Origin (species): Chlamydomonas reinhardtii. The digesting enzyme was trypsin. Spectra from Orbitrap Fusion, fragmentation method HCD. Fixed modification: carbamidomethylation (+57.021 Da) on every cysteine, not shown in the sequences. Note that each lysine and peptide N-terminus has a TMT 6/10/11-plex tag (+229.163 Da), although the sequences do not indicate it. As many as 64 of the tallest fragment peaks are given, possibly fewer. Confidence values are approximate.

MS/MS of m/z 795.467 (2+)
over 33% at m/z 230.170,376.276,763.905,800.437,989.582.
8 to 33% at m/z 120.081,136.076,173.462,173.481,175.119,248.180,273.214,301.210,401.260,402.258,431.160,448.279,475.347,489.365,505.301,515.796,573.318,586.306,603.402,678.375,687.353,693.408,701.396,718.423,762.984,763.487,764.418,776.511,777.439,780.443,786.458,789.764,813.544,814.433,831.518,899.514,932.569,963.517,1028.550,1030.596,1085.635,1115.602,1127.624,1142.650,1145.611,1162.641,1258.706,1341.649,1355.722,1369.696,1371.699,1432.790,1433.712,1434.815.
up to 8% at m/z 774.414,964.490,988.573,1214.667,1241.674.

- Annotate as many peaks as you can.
  376.276: y1+ +K, 475.347: y2+ +V, 776.511: y5+ +TSL, 988.573: y7+ +PD, 1085.635: y8+ +P, 1142.650: y9+ +G, 301.210: b1+ +A, 448.279: b2+ +F, 505.301: b3+ +G, 814.433: b6+ +PPD, 1115.602: b9+ +TSL, 1214.667: b10+ +V, 273.214: a1+, 786.458: parent-H2O++, 120.081: immonium F, 230.170: whole tag

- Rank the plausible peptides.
  AFGPPDTSLVK - 99%

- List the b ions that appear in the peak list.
  b1, b2, b3, b6, b9 and b10.

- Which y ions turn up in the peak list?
  y1, y2, y5, y7, y8 and y9.

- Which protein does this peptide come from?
  C-type lectin domain-containing protein (CHLRE_10g451600v5, A0A2K3DB77), residues 5932 to 5942; number of other genes with the same peptide: 1.

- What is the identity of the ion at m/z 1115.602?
  The peak at m/z 1115.602 is the ion b9+, which here means the first 9 residues (AFGPPDTSL), charge 1+.